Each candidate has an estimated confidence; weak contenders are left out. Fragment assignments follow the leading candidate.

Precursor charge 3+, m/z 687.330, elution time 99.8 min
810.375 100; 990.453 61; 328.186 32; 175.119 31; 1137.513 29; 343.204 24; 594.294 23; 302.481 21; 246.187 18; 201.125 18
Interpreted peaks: 175.119 -> y1, 201.125 -> internal IS, 328.186 -> internal DVI, 594.294 -> y5, 810.375 -> y7, 990.453 -> b8, 1137.513 -> b9
Hits:
  FRDDVIEDFISEYQAGR: high, 90%
PTMs: none; Chemical formula: C91H134N24O31; Bond coverage: 5 of 16; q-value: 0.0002; Observed mass: 2058.968 Da

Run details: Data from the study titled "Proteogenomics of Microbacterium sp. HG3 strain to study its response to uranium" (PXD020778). Derived from Microbacterium sp. Conditions of this sample: strain: HG3. The enzyme used for digestion was trypsin. MS/MS acquired on Q Exactive HF.